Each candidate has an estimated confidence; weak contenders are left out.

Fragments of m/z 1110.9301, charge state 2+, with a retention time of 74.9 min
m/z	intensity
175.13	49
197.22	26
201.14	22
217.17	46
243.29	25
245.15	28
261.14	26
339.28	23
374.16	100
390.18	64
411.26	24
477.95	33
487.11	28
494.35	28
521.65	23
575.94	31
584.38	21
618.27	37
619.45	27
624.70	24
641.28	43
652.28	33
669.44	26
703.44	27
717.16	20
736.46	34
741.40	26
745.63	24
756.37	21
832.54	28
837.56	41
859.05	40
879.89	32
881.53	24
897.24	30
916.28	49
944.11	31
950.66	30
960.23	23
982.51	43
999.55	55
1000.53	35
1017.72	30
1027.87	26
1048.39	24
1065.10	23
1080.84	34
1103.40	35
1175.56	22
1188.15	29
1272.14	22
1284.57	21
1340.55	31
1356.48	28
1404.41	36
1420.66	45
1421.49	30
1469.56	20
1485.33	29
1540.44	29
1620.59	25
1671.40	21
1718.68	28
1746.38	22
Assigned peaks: 175.13 y1+, 217.17 a2+, 245.15 b2+, 374.16 b3+, 494.35 y4+, 584.38 b5-NH3+, 641.28 y5+, 756.37 y6+, 916.28 y7+, 1420.66 y11+, 1421.49 y11+ iso1, 1620.59 y13+
Hits:
- MIEINAEC(cam)MNVC(cam)DM(ox)GM(ox)DR - 99%
Modified residues: carbamidomethylation on C8, carbamidomethylation on C12, oxidation on M14 and oxidation on M16
Theoretical neutral mass: 2219.8448 Da
Intensity explained: 24%
Bond coverage: 9 of 17
Species: Danio rerio
Measured neutral mass: 2219.846 Da

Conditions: Sample: Danio rerio. Sample details: material: extracellular vesicles. The peptides result from digestion with trypsin. Acquisition details: instrument LTQ Orbitrap, fragmentation HCD. Fragments were measured at unit resolution, so match them within 0.5 m/z.